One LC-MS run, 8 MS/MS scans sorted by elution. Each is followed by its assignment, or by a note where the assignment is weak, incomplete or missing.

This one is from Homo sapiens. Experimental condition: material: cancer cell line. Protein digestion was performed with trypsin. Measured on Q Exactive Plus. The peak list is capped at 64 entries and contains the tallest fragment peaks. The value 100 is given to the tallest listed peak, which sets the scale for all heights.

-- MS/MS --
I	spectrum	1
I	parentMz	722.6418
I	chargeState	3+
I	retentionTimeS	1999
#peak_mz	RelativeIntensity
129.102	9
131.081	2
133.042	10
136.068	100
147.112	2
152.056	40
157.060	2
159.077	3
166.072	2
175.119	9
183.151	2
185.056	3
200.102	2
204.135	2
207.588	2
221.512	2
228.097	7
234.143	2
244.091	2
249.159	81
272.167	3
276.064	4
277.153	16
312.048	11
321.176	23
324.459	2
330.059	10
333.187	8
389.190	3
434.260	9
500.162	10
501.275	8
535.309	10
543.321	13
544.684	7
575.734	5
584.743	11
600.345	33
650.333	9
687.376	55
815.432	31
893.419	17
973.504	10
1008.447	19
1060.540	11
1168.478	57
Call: RYSGDSDS(+79.97)SASSAQSGPLGTR
Est. probability: 25%
Close rivals: RYSGDSDSS(+79.97)ASSAQSGPLGTR (20%); RYSGDS(+79.97)DSSASSAQSGPLGTR (20%); RYS(+79.97)GDSDSSASSAQSGPLGTR (15%)
The doubt is over which residue is modified.
From protein: GAS2-like protein 1 (GAS2L1, Q99501)
Measured neutral mass: 2164.904 Da
Ions assigned under the best match: 175.119 (y1+); 333.187 (y3+); 543.321 (y5+); 272.167 (y5++); 600.345 (y6+); 687.376 (y7+); 815.432 (y8+); 973.504 (y10+); 1060.540 (y11+); 389.190 (b3-H2O+); 544.684 (b10-H2O++)

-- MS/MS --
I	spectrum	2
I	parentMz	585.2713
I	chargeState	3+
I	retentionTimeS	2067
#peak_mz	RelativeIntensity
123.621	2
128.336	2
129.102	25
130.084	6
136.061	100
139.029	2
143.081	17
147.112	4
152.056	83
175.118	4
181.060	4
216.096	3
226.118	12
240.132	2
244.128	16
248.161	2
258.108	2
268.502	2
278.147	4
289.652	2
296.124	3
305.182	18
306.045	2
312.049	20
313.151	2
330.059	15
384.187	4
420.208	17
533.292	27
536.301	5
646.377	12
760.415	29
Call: AADKS(+79.97)PESQNLIDGTK
Est. probability: 85%
Close rivals: AADKSPES(+79.97)QNLIDGTK (10%)
The doubt is over which residue is modified.
Modified residues: phosphorylation on S5
Molecular formula: C69H117N20O31P
Monoisotopic mass: 1752.7931 Da
Bond coverage: 9 of 15
From protein: Zinc finger protein 532 (ZNF532, Q9HCE3)
Measured neutral mass: 1752.792 Da
Ions assigned under the best match: 147.112 (y1+); 248.161 (y2+); 305.182 (y3+); 420.208 (y4+); 533.292 (y5+); 646.377 (y6+); 760.415 (y7+); 143.081 (b2+); 258.108 (b3+); 129.102 (y1-H2O+); 130.084 (y1-NH3+)

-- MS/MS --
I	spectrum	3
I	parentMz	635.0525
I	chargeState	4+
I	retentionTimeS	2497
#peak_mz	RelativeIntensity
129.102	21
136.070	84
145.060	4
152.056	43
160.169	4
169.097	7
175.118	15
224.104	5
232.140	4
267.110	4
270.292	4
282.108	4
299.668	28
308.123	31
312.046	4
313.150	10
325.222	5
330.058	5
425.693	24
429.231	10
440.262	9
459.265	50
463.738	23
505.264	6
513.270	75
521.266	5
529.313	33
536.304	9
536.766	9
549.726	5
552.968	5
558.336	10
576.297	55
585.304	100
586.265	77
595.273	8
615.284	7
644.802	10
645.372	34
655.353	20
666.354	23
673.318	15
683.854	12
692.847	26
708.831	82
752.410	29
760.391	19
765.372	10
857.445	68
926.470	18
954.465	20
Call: no confident match
Measured neutral mass: 2536.181 Da

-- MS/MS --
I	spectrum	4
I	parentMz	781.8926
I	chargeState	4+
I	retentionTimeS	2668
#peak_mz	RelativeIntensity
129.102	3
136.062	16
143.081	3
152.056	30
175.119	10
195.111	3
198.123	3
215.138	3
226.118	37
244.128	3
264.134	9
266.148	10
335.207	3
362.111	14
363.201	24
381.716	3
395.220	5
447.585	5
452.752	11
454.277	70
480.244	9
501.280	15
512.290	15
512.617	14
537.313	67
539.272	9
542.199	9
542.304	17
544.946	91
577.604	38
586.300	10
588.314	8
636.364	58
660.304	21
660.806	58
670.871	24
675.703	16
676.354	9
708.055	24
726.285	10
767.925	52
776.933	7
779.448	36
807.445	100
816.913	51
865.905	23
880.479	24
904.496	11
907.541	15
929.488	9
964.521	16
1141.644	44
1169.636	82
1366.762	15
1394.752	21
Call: AATAARPPAPPPAPQPPS(+79.97)PTPS(+79.97)PPRPTLAR
Est. probability: 85%
Close rivals: AATAARPPAPPPAPQPPSPT(+79.97)PS(+79.97)PPRPTLAR (5%)
The doubt is over which residue is modified.
Modified residues: phosphorylation on S18 and phosphorylation on S22
Molecular formula: C133H216N40O43P2
Monoisotopic mass: 3123.5420 Da
Bond coverage: 11 of 29
From protein: Proline-rich AKT1 substrate 1 (AKT1S1, Q96B36)
Measured neutral mass: 3123.541 Da
Ions assigned under the best match: 175.119 (y1+); 907.541 (y8+); 454.277 (y8++); 586.300 (y10++); 865.905 (y15++); 577.604 (y15+++); 143.081 (b2+); 244.128 (b3+); 542.304 (b6+); 807.445 (b9+); 904.496 (b10+); 452.752 (b10++); 501.280 (b11++); 1169.636 (b13+); 1394.752 (b15+); 537.313 (y10-H3PO4++); 636.364 (y12-H3PO4++); 816.913 (y15-H3PO4++); 226.118 (b3-H2O+); 395.220 (b9-H2O++); 779.448 (a9+); 1141.644 (a13+); 1366.762 (a15+); 195.111 (int PP); 215.138 (int TL); 266.148 (int PPA); 362.111 (int PPS(+79.97)); 363.201 (int PPAP); 588.314 (int PPPAPQ)

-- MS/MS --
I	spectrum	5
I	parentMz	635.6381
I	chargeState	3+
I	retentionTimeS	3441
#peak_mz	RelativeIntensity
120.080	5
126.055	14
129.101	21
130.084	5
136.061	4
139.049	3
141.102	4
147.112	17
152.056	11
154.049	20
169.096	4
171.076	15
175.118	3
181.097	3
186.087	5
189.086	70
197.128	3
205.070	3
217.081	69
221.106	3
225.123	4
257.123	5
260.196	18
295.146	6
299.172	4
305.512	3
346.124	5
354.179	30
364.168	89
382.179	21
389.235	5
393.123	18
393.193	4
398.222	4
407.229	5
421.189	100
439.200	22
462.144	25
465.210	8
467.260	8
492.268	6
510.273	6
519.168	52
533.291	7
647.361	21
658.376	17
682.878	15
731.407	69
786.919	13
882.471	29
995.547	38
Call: SEEPAGQILSHLS(+79.97)SELK
Est. probability: 60%
Close rivals: SEEPAGQILSHLSS(+79.97)ELK (35%)
The doubt is over which residue is modified.
From protein: Serine/arginine repetitive matrix protein 2 (SRRM2, Q9UQ35)
Measured neutral mass: 1903.892 Da
Ions assigned under the best match: 147.112 (y1+); 260.196 (y2+); 389.235 (y3+); 217.081 (b2+); 346.124 (b3+); 129.101 (y1-H2O+); 130.084 (y1-NH3+); 658.376 (y6-H3PO4+); 398.222 (y7-H3PO4++); 882.471 (y8-H3PO4+); 995.547 (y9-H3PO4+); 647.361 (y12-H3PO4++); 682.878 (y13-H3PO4++); 731.407 (y14-H3PO4++); 189.086 (a2+); 141.102 (int PA-CO); 169.096 (int PA); 186.087 (int GQ); 257.123 (int AGQ); 299.172 (int GQI); 354.179 (int PAGQ); 467.260 (int PAGQI)

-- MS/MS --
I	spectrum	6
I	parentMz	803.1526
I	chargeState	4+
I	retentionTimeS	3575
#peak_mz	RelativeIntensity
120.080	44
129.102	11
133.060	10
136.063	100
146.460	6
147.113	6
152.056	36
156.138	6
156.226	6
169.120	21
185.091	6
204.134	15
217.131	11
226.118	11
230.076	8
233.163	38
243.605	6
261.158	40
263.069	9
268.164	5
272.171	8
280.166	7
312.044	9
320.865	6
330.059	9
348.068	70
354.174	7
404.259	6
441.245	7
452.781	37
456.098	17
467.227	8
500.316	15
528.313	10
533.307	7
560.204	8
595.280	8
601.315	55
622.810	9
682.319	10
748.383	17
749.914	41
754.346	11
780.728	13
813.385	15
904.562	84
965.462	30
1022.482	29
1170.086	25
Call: LFAPVPFPSGSTEDVS(+79.97)PSGPQQPPPLPQKK
Est. probability: 50%
Close rivals: LFAPVPFPS(+79.97)GSTEDVSPSGPQQPPPLPQKK (15%); LFAPVPFPSGS(+79.97)TEDVSPSGPQQPPPLPQKK (15%); LFAPVPFPSGST(+79.97)EDVSPSGPQQPPPLPQKK (10%)
The doubt is over which residue is modified.
From protein: Inactive tyrosine-protein kinase PRAG1 (PRAG1, Q86YV5)
Measured neutral mass: 3208.581 Da
Ions assigned under the best match: 147.113 (y1+); 500.316 (y4+); 404.259 (y7++); 904.562 (y8+); 452.781 (y8++); 749.914 (y14++); 813.385 (y23+++); 261.158 (b2+); 528.313 (b5+); 129.102 (y1-H2O+); 233.163 (a2+); 268.164 (int APV); 354.174 (int PQQ); 441.245 (int PVPF); 533.307 (int PPLPQ); 595.280 (int PSGPQQ); 120.080 (imm F)

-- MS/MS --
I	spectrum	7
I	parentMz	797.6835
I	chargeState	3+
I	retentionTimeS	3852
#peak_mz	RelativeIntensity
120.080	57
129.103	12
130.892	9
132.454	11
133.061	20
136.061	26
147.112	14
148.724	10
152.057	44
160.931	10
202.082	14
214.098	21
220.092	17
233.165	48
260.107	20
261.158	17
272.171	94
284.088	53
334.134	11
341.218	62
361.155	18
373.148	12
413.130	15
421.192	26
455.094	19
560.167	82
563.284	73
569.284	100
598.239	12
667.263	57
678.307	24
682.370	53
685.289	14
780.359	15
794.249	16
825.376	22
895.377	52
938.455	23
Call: no peptide assigned
Measured neutral mass: 2390.029 Da

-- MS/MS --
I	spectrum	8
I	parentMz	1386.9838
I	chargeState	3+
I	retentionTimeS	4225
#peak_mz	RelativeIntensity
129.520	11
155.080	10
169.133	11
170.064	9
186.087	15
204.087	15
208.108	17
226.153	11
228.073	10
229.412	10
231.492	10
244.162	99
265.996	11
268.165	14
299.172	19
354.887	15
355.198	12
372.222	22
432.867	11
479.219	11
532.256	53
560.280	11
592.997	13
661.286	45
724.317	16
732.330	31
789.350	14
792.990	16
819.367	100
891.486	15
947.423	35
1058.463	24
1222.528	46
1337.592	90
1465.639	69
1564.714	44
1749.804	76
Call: GPLPSPTAGLEESSGQGPSS(+79.97)PVALLGQVQDFQQSAEC(+57.02)QPK
Est. probability: 50%
Close rivals: GPLPSPTAGLEESSGQGPS(+79.97)SPVALLGQVQDFQQSAEC(+57.02)QPK (15%); GPLPSPTAGLEES(+79.97)SGQGPSSPVALLGQVQDFQQSAEC(+57.02)QPK (10%); GPLPSPTAGLEESS(+79.97)GQGPSSPVALLGQVQDFQQSAEC(+57.02)QPK (10%)
The doubt is over which residue is modified.
From protein: Pleckstrin homology domain-containing family G member 3 (PLEKHG3, A1L390)
Measured neutral mass: 4157.930 Da
Ions assigned under the best match: 244.162 (y2+); 372.222 (y3+); 532.256 (y4+); 661.286 (y5+); 732.330 (y6+); 819.367 (y7+); 947.423 (y8+); 1222.528 (y10+); 1337.592 (y11+); 1465.639 (y12+); 1564.714 (y13+); 155.080 (b2+); 268.165 (b3+); 891.486 (b10+); 1749.804 (b19+); 226.153 (y2-H2O+); 355.198 (y3-NH3+); 1058.463 (y9-NH3+); 724.317 (y12-H2O++); 186.087 (int GQ); 299.172 (int LGQ)